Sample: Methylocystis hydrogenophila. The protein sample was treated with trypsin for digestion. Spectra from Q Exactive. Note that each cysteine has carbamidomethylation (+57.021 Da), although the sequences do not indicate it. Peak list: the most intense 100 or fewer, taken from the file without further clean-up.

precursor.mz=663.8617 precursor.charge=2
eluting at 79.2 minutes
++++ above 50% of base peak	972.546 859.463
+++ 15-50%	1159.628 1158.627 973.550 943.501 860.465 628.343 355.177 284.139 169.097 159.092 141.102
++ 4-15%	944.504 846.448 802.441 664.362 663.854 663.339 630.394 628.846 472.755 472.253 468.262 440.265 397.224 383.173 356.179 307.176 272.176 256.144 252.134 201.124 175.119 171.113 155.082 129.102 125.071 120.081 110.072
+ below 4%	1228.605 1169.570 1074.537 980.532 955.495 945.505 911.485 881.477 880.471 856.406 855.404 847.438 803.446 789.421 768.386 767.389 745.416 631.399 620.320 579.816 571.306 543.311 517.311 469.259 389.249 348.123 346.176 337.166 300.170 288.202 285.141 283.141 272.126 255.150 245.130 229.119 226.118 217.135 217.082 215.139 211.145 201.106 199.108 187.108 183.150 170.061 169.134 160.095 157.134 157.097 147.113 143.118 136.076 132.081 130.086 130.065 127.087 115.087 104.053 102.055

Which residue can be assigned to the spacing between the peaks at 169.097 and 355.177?
The match is tryptophan (W): gap 186.080, residue mass 186.079.

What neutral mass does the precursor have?
The calculation (m/z − 1.00728) × 2 returns 1325.709 Da.

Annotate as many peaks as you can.
y1 +R 175.12, y2 +L 288.20, y3 +T 389.25, y4 +Q 517.31, y5 +L 630.39, y6 +D 745.42, y7 +G 802.44, y8 +G 859.46, y9 +L 972.55, y10 +W 1158.63, y10^2 579.82, y11^2 +P 628.34, b2 +AP 169.10, b3 +W 355.18, b4 +L 468.26, y10-NH3^2 571.31, b3-H2O 337.17, a2 141.10, a4 440.27, int. LG-CO 143.12, int. LG 171.11, int. DL-CO 201.12, int. TL 215.14, int. DL 229.12, int. PW-CO 256.14, int. WL-CO 272.18, int. PW 284.14, int. WL 300.17, int. PWL 397.22, W immonium 159.09, W immonium+i 160.10, int. PW+i 285.14, b3+i 356.18, y11^2+i 628.85, y5+i 631.40, y7+i 803.45, y8+i 860.47, y9+i 973.55, y10+i 1159.63

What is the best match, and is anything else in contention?
APWLGGDLQTLR, probability 0.99

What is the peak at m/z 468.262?
The signal at m/z 468.262 is annotated b4: the first 4 residues (APWL), charge 1+.